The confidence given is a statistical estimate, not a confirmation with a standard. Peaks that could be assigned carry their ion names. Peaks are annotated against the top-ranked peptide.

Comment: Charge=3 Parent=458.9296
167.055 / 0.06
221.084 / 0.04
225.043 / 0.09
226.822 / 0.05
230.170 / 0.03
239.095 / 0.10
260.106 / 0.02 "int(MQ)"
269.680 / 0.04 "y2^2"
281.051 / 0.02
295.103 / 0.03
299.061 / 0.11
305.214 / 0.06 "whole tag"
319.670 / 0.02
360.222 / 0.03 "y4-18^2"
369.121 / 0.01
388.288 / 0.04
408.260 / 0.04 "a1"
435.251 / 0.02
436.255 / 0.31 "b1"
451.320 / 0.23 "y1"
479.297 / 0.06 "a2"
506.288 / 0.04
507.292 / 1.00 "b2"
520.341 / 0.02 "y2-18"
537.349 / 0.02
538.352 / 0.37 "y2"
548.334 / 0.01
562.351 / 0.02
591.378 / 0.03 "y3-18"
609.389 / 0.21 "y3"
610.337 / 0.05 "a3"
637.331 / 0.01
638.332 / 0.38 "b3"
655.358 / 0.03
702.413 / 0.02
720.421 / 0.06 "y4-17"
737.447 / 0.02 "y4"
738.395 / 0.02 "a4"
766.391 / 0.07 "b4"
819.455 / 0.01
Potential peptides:
1. (tmtpro)-MAMQASK(tmtpro) | 99%
Mods: a TMTpro tag on the N-terminus and a TMTpro tag on K7
Calculated mass: 1373.7656 Da
Error: +1.0 ppm
Backbone bonds with an ion: 6 of 6
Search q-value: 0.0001
Source protein: RNA signal recognition particle (ybaA, Q6MH99)
Location: 23-29
Protein's organism: Bdellovibrio bacteriovorus
Neutral mass: 1373.767 Da

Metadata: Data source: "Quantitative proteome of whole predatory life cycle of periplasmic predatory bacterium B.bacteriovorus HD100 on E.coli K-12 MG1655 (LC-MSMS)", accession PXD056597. The material is from Bdellovibrio bacteriovorus HD100. Sample conditions: strain: HD100 and K-12 MG1655; material: cell pellet; genotype: wild type; medium: Ca/HEPES buffer. Digestion enzyme: trypsin. Run on Orbitrap Fusion Lumos.